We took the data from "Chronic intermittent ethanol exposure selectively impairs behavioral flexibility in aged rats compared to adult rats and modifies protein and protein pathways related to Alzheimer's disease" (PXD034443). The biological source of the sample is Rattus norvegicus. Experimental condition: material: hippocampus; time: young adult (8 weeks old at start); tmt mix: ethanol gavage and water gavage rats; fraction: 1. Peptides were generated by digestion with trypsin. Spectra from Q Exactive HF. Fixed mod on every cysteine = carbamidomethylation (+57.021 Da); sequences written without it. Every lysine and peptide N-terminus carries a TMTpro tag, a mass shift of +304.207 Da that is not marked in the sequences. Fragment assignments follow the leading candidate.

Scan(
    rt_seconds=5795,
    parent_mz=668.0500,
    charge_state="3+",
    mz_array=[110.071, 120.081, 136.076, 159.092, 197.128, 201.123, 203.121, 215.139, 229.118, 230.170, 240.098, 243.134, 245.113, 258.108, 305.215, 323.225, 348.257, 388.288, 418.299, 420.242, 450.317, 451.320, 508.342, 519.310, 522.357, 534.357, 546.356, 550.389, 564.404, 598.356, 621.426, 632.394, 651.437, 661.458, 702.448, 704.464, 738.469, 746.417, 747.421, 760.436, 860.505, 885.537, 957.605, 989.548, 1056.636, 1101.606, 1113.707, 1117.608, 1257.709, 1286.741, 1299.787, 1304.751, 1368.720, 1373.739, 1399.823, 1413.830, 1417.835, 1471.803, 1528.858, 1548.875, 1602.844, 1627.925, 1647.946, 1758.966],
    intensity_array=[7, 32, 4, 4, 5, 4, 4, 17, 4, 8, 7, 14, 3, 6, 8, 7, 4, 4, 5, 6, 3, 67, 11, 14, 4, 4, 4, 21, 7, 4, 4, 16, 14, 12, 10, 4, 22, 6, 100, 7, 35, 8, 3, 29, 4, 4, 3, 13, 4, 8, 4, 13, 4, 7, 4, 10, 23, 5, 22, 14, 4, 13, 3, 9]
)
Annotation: 451.320: y1; 550.389: y2; 651.437: y3; 738.469: y4; 885.537: y5; 420.242: b1; 519.310: b2; 632.394: b3; 747.421: b4; 860.505: b5; 989.548: b6; 1117.608: b7; 201.123: internal TV; 215.139: internal IE-CO; 229.118: internal LD; 240.098: internal EQ-H2O; 243.134: internal IE; 258.108: internal EQ; 120.081: imm(F); 305.215: tag ion
Peptide: DVLDIEQFSTVK (99%)
PTMs: only the fixed ones
Molecular formula: C78[13C]14H150N16[15N]4O28
Precursor error: +0.1 ppm
Observed mass: 2001.128 Da